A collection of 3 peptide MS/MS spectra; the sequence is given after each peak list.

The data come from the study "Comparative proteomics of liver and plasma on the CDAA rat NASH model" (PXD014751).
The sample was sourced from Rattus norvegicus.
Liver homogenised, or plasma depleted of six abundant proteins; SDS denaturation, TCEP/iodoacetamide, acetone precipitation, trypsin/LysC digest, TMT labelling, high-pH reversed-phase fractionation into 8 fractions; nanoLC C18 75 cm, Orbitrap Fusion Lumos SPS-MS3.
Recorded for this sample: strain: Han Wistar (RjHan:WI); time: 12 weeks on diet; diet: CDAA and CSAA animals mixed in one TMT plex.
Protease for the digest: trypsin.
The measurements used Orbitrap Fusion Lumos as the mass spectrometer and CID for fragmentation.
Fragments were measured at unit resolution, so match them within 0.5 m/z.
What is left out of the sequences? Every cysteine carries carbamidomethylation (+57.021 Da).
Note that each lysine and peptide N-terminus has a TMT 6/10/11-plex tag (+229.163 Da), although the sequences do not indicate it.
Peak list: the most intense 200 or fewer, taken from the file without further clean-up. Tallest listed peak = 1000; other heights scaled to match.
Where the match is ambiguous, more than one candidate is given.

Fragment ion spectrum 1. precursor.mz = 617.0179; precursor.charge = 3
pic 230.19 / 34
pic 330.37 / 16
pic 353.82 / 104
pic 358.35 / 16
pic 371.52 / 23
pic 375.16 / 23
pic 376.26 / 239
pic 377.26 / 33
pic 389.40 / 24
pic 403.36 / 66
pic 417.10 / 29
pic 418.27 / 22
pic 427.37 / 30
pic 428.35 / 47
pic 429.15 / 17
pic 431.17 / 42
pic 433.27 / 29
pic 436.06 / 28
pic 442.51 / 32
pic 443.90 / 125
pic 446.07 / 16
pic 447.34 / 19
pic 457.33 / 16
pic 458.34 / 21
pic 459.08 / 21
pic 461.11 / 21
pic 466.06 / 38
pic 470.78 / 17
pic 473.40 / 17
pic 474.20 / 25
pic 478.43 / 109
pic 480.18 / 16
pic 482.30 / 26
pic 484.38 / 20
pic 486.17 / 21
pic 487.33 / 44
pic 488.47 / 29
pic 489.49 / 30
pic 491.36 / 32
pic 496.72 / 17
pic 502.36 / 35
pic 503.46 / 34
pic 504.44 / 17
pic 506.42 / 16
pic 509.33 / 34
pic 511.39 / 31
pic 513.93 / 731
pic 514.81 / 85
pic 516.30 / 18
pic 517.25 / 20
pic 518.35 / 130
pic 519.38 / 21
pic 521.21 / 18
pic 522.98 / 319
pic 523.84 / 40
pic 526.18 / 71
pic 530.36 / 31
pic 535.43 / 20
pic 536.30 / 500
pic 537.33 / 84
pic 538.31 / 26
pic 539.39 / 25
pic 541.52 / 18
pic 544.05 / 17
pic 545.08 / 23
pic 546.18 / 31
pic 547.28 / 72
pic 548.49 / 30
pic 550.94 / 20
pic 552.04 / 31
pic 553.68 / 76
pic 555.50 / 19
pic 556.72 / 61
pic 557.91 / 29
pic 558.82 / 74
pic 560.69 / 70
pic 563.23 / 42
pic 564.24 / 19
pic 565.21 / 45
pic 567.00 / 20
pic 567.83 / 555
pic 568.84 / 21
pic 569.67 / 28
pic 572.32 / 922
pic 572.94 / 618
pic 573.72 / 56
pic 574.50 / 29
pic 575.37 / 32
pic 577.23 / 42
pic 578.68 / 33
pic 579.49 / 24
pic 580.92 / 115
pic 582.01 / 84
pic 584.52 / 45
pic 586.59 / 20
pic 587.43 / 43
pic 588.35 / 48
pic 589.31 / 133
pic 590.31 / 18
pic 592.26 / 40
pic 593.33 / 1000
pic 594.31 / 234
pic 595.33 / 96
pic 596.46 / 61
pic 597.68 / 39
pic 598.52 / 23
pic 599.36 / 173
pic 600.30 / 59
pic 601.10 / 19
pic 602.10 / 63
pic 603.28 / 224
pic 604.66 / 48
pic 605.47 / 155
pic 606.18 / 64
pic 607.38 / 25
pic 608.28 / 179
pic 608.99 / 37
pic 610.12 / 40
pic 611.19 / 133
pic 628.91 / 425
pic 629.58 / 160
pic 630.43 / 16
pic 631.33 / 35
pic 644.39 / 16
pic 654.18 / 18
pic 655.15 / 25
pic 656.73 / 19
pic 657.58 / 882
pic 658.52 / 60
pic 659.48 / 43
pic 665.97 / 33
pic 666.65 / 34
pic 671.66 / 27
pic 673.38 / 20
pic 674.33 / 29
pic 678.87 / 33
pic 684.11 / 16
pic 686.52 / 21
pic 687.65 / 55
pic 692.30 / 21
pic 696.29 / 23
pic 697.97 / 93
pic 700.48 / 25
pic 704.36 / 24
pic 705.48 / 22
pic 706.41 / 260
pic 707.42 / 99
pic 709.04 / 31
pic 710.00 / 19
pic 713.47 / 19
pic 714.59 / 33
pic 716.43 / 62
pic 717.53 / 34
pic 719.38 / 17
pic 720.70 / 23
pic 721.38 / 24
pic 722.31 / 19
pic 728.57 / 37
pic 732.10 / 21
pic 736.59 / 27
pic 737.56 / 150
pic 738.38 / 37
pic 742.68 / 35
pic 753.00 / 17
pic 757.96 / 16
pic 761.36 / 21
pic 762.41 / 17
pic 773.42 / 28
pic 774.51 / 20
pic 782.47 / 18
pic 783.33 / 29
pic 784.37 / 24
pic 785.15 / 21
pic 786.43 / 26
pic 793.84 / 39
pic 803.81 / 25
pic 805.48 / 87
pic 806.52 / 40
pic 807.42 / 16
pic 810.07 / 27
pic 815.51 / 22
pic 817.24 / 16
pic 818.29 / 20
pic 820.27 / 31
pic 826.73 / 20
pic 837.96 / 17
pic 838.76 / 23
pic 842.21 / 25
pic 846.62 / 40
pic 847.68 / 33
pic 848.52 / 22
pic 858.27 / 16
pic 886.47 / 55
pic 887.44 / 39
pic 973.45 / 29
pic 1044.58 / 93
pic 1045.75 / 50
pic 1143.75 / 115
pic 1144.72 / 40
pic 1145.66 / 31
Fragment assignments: 376.26 [y1], 536.30 [y2], 593.33 [y3], 706.41 [y4], 353.82 [y4^2], 805.48 [y5], 567.83 [y9^2], 716.43 [b5], 773.42 [b6], 886.47 [b7], 443.90 [b7^2], 973.45 [b8], 1044.58 [b9], 522.98 [b9^2], 1143.75 [b10], 572.32 [b10^2], 628.91 [b11^2], 657.58 [b12^2], 737.56 [b13^2], 518.35 [y2-H2O], 599.36 [b4-H2O], 478.43 [b8-H2O^2], 513.93 [b9-H2O^2], 589.31 [a4], 611.19 [precursor-H2O^3], 377.26 [y1 M+1], 519.38 [y2-H2O M+1], 537.33 [y2 M+1], 594.31 [y3 M+1], 600.30 [b4-H2O M+1], 707.42 [y4 M+1], 717.53 [b5 M+1], 806.52 [y5 M+1], 887.44 [b7 M+1], 1045.75 [b9 M+1], 1144.72 [b10 M+1]
Top candidate: GLGCVGLSAVIGCK (secure)
Bonds covered: 9 of 13
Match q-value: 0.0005
Organism: Rattus norvegicus
Observed mass: 1848.032 Da
Order not shown by the fragments: G1-V5

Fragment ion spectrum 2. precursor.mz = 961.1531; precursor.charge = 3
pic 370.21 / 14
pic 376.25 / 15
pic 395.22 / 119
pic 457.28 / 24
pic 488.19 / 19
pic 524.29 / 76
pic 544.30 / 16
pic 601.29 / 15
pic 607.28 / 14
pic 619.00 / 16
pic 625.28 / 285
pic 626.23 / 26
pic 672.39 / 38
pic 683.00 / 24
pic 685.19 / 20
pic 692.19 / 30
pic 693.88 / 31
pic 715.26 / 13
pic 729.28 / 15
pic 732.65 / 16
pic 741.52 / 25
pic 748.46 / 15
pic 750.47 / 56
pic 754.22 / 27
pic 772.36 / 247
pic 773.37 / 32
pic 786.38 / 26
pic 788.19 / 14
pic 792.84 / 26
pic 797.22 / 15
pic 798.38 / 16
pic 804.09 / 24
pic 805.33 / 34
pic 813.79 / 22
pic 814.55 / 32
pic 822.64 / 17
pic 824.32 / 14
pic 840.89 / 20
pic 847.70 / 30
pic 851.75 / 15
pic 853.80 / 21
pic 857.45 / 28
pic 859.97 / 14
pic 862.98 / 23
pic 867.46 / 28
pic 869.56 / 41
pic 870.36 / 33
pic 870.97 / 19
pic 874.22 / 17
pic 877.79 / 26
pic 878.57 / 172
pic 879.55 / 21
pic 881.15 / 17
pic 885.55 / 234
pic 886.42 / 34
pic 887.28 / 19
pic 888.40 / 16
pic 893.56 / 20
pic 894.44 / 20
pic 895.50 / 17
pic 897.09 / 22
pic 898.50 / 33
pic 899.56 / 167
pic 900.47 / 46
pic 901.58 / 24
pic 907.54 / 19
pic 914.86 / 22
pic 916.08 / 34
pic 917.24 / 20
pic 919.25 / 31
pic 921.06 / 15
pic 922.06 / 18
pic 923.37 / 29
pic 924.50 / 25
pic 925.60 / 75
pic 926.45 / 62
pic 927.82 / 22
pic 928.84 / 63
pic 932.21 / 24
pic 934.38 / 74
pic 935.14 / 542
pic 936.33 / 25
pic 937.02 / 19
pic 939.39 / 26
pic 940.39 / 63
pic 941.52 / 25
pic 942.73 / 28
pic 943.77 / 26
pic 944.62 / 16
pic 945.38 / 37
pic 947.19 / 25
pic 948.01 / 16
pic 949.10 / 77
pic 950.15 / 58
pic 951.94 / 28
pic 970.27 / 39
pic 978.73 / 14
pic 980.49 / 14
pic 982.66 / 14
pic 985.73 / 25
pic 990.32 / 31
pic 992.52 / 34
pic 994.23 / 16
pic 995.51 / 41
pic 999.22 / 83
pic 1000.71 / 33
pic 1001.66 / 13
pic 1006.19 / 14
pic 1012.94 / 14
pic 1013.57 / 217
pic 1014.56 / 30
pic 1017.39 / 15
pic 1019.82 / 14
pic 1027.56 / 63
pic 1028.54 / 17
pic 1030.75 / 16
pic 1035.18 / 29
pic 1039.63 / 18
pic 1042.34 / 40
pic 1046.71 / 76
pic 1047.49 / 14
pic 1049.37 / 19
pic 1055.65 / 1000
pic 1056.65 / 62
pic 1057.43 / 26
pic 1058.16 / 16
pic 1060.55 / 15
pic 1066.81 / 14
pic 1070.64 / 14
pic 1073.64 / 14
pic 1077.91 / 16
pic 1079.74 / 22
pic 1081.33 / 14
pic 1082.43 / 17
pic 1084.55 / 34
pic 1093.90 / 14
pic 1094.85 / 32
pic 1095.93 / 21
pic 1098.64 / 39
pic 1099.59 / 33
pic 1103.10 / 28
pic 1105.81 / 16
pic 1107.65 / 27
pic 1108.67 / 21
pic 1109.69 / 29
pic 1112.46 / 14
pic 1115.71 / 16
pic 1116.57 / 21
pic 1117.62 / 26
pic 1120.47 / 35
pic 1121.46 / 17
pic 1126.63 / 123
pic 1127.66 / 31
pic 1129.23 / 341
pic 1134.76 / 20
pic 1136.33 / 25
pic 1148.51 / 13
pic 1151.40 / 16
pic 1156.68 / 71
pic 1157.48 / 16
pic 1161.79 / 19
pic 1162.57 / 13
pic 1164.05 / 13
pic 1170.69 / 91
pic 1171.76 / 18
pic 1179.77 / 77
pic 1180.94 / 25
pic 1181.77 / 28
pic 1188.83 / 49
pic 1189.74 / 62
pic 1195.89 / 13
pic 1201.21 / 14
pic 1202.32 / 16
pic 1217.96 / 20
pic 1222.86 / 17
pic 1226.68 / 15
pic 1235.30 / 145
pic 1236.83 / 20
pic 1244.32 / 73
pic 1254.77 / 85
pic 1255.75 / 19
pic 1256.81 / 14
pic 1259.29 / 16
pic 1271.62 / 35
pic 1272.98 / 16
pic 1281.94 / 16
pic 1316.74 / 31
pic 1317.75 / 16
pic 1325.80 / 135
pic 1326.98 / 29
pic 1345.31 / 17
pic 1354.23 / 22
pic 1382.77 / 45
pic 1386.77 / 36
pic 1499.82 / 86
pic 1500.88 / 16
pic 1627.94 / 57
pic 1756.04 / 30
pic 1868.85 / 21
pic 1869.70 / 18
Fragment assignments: 395.22 [y3], 524.29 [y4], 625.28 [y5], 772.36 [y6], 885.55 [y7], 1013.57 [y8], 1126.63 [y9], 1254.77 [y10], 1382.77 [y11], 457.28 [b2], 672.39 [b4], 786.38 [b5], 899.56 [b6], 1027.56 [b7], 1156.68 [b8], 1271.62 [b9], 1386.77 [b10], 1499.82 [b11], 750.47 [b11^2], 1627.94 [b12], 1756.04 [b13], 878.57 [b13^2], 935.14 [b14^2], 999.22 [b15^2], 1055.65 [b16^2], 1129.23 [b17^2], 1325.80 [b20^2], 1354.23 [b21^2], 867.46 [y7-H2O], 995.51 [y8-H2O], 1170.69 [b18-H2O^2], 1235.30 [b19-H2O^2], 626.23 [y5 M+1], 773.37 [y6 M+1], 886.42 [y7 M+1], 900.47 [b6 M+1], 1014.56 [y8 M+1], 1028.54 [b7 M+1], 1127.66 [y9 M+1], 1157.48 [b8 M+1], 1255.75 [y10 M+1], 1500.88 [b11 M+1]
Top candidate: NLSQNIQEDDLQQLQLFTEYGR (secure)
Bonds covered: 19 of 21
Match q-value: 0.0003
Observed mass: 2880.437 Da
Order not shown by the fragments: N1-L2, S3-Q4

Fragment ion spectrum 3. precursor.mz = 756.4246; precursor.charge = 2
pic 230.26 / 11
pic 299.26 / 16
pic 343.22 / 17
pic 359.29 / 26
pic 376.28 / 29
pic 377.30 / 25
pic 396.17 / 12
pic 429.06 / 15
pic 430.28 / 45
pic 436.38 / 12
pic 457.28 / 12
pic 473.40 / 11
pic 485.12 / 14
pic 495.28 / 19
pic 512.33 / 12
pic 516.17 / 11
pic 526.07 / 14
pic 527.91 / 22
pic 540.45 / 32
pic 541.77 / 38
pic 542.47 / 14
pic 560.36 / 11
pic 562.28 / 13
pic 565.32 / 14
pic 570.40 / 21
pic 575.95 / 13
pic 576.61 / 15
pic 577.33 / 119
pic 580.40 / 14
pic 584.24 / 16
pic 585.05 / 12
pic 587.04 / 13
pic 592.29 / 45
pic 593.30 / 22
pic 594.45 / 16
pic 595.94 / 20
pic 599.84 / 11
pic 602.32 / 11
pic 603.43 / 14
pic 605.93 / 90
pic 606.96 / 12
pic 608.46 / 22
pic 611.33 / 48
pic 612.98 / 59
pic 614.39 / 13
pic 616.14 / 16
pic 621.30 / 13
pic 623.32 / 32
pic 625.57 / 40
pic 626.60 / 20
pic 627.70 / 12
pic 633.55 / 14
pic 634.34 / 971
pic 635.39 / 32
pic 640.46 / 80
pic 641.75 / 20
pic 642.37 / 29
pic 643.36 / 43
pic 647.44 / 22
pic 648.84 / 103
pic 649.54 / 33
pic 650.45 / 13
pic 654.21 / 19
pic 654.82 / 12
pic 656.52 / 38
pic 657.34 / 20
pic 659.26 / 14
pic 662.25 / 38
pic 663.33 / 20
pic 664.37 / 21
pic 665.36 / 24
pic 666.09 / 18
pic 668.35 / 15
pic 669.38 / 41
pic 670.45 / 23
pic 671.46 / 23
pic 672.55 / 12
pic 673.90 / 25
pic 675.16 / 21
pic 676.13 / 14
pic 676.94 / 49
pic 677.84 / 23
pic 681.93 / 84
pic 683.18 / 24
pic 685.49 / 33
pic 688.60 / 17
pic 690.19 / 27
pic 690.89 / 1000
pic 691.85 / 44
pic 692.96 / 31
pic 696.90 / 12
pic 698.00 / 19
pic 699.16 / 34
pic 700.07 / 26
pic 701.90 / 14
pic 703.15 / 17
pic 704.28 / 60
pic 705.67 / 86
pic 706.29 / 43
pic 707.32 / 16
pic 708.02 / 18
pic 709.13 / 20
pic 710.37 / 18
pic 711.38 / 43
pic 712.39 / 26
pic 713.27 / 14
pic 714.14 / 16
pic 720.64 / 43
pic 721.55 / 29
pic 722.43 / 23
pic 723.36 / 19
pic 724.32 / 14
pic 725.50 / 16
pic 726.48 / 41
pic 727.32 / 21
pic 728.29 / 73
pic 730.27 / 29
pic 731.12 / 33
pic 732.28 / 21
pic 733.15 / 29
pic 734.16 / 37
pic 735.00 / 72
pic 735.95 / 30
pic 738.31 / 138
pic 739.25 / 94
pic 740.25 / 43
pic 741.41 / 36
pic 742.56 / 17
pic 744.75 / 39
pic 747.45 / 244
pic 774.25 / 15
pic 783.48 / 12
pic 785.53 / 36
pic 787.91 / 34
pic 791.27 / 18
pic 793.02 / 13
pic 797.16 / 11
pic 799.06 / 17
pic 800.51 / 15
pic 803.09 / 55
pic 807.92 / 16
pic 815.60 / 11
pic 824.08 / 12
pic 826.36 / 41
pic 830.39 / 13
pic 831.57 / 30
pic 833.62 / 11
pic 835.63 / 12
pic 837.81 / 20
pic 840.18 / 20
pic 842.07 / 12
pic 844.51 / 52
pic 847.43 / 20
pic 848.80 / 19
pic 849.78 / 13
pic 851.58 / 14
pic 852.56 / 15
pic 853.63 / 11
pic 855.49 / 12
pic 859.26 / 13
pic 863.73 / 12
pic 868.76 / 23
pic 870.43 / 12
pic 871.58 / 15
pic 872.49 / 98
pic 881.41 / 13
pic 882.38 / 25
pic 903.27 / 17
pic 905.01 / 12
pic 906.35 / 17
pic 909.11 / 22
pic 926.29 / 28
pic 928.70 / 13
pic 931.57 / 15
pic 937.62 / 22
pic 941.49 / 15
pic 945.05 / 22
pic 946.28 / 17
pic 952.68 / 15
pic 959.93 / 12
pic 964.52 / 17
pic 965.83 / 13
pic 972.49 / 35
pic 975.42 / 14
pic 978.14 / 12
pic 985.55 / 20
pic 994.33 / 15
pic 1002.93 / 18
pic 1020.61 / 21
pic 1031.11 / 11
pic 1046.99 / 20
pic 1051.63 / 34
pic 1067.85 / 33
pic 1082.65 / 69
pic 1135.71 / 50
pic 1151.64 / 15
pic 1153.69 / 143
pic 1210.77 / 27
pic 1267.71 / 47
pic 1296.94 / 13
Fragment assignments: 359.29 [y4], 430.28 [y5], 640.46 [y7], 377.30 [b1], 540.45 [b2], 611.33 [b3], 872.49 [b5], 1082.65 [b7], 1153.69 [b8], 1210.77 [b9], 1267.71 [b10], 844.51 [a5], 747.45 [precursor-H2O^2]
Top candidate: FYAFNPLAGGLL (probable)
Bonds covered: 8 of 11
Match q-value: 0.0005
Organism: Rattus norvegicus
Observed mass: 1510.835 Da
Order not shown by the fragments: F4-N5, P6-L7